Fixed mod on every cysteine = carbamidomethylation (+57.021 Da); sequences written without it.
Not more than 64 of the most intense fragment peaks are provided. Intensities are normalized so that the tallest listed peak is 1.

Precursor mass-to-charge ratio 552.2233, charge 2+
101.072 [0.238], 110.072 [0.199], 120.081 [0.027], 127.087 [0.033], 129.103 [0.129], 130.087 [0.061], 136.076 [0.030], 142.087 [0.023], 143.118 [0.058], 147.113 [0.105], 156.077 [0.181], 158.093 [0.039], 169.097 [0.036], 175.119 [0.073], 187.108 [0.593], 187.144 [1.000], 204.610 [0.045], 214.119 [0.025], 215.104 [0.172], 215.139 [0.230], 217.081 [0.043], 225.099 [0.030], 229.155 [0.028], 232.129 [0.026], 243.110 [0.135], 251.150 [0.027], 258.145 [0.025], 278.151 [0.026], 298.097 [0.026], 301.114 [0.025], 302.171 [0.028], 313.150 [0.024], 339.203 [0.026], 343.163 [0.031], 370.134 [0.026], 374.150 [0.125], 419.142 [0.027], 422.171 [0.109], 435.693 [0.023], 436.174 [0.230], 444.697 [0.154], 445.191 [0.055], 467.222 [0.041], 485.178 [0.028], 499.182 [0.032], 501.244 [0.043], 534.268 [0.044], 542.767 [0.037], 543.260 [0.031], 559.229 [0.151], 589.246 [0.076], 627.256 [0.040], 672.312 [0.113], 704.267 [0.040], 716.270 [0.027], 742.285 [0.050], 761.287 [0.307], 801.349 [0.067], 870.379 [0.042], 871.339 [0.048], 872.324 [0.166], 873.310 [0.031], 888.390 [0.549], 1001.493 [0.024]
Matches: {"DVQGDSQMSH": 0.99}
Mods: none
Mass error: -2.6 ppm
Share of listed intensity explained: 40%
Cleavages seen: 7 of 9
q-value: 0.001
Cleavage: one end was not made by the enzyme
Residues the ladder does not order: D1-V2, S6-Q7
Peak annotations:
| m/z | ion |
|---|---|
| 101.07 | imm Q |
| 110.07 | imm H |
| 156.08 | y1 |
| 187.11 | a2 |
| 215.10 | b2 |
| 225.10 | y2-H2O |
| 243.11 | y2 |
| 301.11 | internal QGD |
| 343.16 | b3 |
| 374.15 | y3 |
| 436.17 | y8-H2O^2 |
| 485.18 | y4-NH3 |
| 589.25 | y5 |
| 704.27 | y6 |
| 761.29 | y7 |
| 871.34 | y8-H2O |
| 872.32 | y8-NH3 |

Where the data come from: This sample is of Homo sapiens origin. Conditions of this sample: run type: pooled QC; method: Q Exactive HF-X, label-free data-dependent acquisition, unfractionated. The digestion used trypsin. Acquired with HCD fragmentation.